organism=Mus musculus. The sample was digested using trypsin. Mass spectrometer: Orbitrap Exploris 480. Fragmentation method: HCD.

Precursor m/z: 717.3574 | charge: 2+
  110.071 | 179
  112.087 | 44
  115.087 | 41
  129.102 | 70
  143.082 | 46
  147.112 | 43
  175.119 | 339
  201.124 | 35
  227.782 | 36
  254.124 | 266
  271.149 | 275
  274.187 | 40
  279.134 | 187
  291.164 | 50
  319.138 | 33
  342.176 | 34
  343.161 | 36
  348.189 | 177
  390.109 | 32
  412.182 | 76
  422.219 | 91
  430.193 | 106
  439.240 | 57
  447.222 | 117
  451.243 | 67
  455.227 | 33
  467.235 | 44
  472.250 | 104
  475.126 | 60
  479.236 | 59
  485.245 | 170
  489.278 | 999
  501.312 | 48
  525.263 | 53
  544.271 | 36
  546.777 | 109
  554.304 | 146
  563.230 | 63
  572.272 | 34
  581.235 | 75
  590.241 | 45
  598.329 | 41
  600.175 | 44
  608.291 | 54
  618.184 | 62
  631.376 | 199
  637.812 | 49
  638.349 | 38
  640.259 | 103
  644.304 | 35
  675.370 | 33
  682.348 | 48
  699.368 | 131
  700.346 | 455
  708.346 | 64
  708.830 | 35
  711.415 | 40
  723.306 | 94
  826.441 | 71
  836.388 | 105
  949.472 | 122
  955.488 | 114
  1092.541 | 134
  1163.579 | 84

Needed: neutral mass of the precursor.
It comes to 1432.700 Da, via (m/z − 1.00728) × 2.

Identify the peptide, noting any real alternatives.
1) AAQAHEDIIHGSGK: high, 99%

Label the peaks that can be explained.
110.07 [H immonium], 115.09 [a2+], 129.10 [y1-H2O+], 143.08 [b2+], 147.11 [y1+], 291.16 [y3+], 342.18 [b4+], 348.19 [y4+], 451.24 [a5+], 467.24 [y5-H2O+], 479.24 [b5+], 485.25 [y5+], 546.78 [y10++], 598.33 [y6+], 637.81 [y12-NH3++], 644.30 [b13++], 711.42 [y7+], 723.31 [b7+], 826.44 [y8+], 836.39 [b8+], 949.47 [b9+], 955.49 [y9+], 1092.54 [y10+], 1163.58 [y11+]

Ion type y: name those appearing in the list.
y1, y3, y4, y5, y6, y7, y8, y9, y10 and y11.

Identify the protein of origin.
Quinone oxidoreductase (Cryz, P47199), residues 310 to 323.

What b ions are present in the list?
b2, b4, b5, b7, b8, b9 and b13.